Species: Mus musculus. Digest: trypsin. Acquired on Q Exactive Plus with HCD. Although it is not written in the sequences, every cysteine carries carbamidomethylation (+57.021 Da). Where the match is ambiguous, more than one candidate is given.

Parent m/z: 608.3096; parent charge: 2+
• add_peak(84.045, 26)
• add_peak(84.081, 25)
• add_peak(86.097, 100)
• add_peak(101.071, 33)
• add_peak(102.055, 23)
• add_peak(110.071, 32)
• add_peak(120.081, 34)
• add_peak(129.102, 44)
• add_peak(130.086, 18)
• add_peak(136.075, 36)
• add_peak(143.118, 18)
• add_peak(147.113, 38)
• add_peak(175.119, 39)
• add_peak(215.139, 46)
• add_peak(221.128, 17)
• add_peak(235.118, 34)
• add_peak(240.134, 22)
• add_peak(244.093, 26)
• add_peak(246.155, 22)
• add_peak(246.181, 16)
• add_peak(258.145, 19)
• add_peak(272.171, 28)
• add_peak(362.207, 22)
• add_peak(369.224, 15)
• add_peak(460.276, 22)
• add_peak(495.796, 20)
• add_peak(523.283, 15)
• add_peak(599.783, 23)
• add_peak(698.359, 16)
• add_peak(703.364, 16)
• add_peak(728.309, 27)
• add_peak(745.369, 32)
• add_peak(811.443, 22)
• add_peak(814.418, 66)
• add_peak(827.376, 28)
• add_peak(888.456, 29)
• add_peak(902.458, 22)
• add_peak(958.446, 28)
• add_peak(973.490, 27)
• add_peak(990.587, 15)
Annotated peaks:
m/z 175.119: y1
m/z 272.171: y2
m/z 369.224: y3
m/z 814.418: y7
m/z 258.145: b3
m/z 240.134: b3-18
m/z 84.045: imm Q-17
m/z 86.097: imm L/I
m/z 101.071: imm Q
m/z 136.075: imm Y
Top candidate: SGLGSPYGQPPR (90%)
Precursor error: +0.2 ppm
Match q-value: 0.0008
From protein: PDZ and LIM domain protein 4 (Pdlim4, P70271)
Residues: 130-141
Protein's organism: Mus musculus